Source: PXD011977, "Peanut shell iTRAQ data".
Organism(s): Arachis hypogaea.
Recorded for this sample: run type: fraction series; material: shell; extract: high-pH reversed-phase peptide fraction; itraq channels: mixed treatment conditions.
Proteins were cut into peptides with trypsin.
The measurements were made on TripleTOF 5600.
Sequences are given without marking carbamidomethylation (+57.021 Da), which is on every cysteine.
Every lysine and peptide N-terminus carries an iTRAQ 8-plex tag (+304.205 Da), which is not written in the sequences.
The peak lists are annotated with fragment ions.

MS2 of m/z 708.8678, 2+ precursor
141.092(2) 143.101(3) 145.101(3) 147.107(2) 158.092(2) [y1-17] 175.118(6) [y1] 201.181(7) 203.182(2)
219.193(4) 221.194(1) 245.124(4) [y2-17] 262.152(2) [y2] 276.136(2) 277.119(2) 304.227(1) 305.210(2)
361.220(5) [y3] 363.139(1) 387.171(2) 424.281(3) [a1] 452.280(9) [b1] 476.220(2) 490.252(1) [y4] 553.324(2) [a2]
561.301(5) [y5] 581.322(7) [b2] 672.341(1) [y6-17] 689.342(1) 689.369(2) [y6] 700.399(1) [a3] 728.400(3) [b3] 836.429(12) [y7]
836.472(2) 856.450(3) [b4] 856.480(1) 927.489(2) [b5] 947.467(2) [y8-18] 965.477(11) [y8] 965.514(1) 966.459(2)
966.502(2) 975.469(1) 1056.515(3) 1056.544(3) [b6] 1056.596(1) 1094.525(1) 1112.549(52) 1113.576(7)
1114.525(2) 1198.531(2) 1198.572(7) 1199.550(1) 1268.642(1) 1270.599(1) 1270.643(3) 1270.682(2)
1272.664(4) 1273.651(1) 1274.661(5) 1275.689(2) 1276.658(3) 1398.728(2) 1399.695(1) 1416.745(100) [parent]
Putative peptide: FEFQAEVSR, 99%
Modified residues: only the fixed ones
Bonds covered: 8 of 8